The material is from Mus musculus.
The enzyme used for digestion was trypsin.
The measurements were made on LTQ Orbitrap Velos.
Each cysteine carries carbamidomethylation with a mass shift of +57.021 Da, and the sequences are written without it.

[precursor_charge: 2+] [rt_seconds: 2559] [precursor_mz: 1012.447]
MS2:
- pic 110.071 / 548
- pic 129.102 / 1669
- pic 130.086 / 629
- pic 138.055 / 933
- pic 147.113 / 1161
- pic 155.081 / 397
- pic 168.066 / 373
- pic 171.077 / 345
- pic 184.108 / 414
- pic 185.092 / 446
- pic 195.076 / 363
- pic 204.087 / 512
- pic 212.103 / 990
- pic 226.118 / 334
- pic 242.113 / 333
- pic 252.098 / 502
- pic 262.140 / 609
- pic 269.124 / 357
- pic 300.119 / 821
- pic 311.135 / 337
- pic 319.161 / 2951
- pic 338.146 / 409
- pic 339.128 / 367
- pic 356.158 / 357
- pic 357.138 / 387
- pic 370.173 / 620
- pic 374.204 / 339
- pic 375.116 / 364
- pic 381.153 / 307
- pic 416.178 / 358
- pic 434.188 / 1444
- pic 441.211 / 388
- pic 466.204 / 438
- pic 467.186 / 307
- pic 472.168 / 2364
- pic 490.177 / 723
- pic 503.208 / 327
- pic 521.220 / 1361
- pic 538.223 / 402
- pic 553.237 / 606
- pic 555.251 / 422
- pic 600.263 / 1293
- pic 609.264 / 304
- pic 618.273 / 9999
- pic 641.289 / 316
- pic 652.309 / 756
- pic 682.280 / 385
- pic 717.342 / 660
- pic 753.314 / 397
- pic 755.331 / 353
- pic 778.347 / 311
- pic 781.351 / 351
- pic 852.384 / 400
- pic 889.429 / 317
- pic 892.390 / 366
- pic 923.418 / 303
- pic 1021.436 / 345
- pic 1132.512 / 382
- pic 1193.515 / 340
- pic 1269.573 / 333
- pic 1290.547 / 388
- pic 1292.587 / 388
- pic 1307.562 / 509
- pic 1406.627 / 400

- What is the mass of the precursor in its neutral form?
  Taking the proton mass 1.00728 off the m/z and then multiplying by 2 gives 2022.879 Da.

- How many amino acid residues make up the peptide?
  Length: 21 residues.

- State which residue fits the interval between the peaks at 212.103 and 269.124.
  The spacing comes out at 57.021. That corresponds to glycine (G), residue mass 57.021.

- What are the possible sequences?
  NPGSQAAEHGADTAVPSDGDK
Confidence in the match: 0.99

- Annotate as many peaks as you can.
  imm H 110.071
y1-H2O 129.102
y1-NH3 130.086
y1 147.113
internal-PG 155.081
a2 184.108
internal-PS 185.092
b2-NH3 195.076
b2 212.103
internal-PGS 242.113
b3-NH3 252.098
y2 262.140
b3 269.124
internal-PSD 300.119
y3 319.161
b4-H2O 338.146
b4-NH3 339.128
b4 356.158
internal-PSDG 357.138
internal-PGSQ 370.173
internal-SDGD 375.116
internal-HGAD 381.153
y4-H2O 416.178
y4 434.188
internal-PGSQA 441.211
b5-H2O 466.204
b5-NH3 467.186
internal-PSDGD 472.168
y5-H2O 503.208
y5 521.220
b6-NH3 538.223
b6 555.251
y6-H2O 600.263
b7-NH3 609.264
y6 618.273
y7 717.342
b8 755.331
y9 889.429
b9 892.390
y12 1132.512
y13 1269.573
b14 1307.562
b15 1406.627

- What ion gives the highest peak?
  Assignment for m/z 618.273: y6, i.e. the last 6 residues (PSDGDK), charge 1+.

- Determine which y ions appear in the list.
  y1, y2, y3, y4, y5, y6, y7, y9, y12 and y13.

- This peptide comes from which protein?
  Heat shock 70 kDa protein 4 (Hspa4, Q61316), residues 813 to 833.

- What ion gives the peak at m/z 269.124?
  Ion: b3. m/z: 269.124. Corresponds to the first 3 residues (NPG), charge 1+.